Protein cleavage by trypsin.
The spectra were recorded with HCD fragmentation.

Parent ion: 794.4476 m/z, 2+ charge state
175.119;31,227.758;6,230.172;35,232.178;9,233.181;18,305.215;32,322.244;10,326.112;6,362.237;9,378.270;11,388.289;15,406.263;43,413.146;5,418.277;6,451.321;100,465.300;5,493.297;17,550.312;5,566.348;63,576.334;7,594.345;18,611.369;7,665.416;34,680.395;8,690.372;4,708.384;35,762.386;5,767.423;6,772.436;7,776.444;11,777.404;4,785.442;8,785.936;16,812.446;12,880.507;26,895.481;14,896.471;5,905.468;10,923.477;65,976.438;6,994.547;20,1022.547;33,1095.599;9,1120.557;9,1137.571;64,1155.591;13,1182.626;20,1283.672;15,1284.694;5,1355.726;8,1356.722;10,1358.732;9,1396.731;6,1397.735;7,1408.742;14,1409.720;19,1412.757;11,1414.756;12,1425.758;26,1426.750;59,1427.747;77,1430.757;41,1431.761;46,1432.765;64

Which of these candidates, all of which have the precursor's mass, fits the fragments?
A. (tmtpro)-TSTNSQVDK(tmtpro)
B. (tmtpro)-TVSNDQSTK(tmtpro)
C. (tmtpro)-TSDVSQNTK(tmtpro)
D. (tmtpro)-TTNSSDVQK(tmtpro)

(tmtpro)-TSTNSQVDK(tmtpro), option A.

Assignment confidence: high
Marked peaks:
  305.215 cleaved tag
  378.270 a1
  406.263 b1
  451.321 y1
  465.300 a2
  493.297 b2
  566.348 y2
  576.334 b3-H2O
  594.345 b3
  665.416 y3
  680.395 a4
  690.372 b4-H2O
  708.384 b4
  776.444 y4-NH3
  777.404 b5-H2O
  785.442 p-H2O^2
  785.936 p-NH3^2
  880.507 y5
  895.481 a6
  905.468 b6-H2O
  923.477 b6
  994.547 y6
  1022.547 b7
  1095.599 y7
  1137.571 b8
  1182.626 y8